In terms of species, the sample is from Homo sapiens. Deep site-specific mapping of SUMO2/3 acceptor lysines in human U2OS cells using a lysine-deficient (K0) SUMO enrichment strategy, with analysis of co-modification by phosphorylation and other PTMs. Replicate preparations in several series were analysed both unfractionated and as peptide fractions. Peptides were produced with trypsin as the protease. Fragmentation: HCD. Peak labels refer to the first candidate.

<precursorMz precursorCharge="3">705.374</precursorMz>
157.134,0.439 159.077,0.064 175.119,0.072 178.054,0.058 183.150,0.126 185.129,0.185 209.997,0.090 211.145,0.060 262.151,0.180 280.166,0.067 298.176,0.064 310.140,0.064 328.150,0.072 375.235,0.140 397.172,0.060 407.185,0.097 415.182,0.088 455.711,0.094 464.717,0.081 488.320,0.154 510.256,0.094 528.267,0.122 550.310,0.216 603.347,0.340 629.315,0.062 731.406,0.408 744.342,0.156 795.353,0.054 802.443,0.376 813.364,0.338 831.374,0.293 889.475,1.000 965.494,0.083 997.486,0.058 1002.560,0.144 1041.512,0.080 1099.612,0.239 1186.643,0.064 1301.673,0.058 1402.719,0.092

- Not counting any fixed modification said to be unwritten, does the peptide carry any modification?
  Modifications to report: none.

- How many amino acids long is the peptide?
  The peptide has 20 residues.

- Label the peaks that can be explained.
  a(2) (157.134); int. SA (159.077); y(1) (175.119); int. IP-CO (183.150); b(2) (185.129); int. IP (211.145); y(2) (262.151); int. SPI-H2O (280.166); int. SPI (298.176); int. PTE-H2O (310.140); int. PTE (328.150); y(3) (375.235); int. PTES (415.182); y(4) (488.320); int. PTESI (528.267); y(10)^2 (550.310); y(5) (603.347); int. PTESIT (629.315); y(6) (731.406); y(7) (802.443); y(8) (889.475); y(18)^2 (965.494); b(10)-H2O (997.486); y(9) (1002.560); y(10) (1099.612); y(11) (1186.643); y(12) (1301.673); y(13) (1402.719)

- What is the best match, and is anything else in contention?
  AIPTESITDSPISAQDLLSR (confident, 99%)

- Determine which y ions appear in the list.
  y1, y2, y3, y4, y5, y6, y7, y8, y9, y10, y11, y12, y13 and y18.

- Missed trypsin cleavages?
  Zero missed sites.

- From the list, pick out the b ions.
  b2.